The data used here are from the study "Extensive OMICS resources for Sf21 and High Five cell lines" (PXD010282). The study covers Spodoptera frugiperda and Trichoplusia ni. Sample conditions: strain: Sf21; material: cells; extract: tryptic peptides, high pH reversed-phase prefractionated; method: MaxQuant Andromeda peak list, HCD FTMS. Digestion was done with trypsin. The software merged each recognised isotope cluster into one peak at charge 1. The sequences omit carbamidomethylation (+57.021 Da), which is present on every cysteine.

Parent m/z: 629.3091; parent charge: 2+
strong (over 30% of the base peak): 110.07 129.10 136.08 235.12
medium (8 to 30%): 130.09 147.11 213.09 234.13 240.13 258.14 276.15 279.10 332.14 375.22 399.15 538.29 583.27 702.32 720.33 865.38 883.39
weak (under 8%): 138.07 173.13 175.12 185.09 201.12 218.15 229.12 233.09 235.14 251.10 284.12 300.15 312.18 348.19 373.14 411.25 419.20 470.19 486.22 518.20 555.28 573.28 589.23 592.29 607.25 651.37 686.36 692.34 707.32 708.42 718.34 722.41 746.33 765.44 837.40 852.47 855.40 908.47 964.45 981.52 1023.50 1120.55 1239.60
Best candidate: HPDADALYVEK
ID confidence: secure
Mods: none | Molecular formula: C56H84N14O19 | Mass error: -0.1 ppm | Intensity explained: 80% | Bonds covered: 9 of 10
Peak annotations: 110.07 -> immonium H, 129.10 -> y1-H2O, 130.09 -> y1-NH3, 136.08 -> immonium Y, 147.11 -> y1, 185.09 -> internal PD-CO, 201.12 -> internal VE-CO, 213.09 -> internal PD, 229.12 -> internal VE, 235.12 -> b2, 258.14 -> y2-H2O, 276.15 -> y2, 284.12 -> internal PDA, 300.15 -> internal DAL, 332.14 -> b3-H2O, 348.19 -> internal ALY, 373.14 -> internal DADA, 375.22 -> y3, 399.15 -> internal PDAD, 470.19 -> internal PDADA, 518.20 -> b5-H2O, 538.29 -> y4, 583.27 -> internal PDADAL, 589.23 -> b6-H2O, 607.25 -> b6, 651.37 -> y5, 692.34 -> a7, 702.32 -> b7-H2O, 720.33 -> b7, 722.41 -> y6, 855.40 -> a8, 865.38 -> b8-H2O, 883.39 -> b8, 908.47 -> y8, 964.45 -> b9-H2O, 1023.50 -> y9, 1120.55 -> y10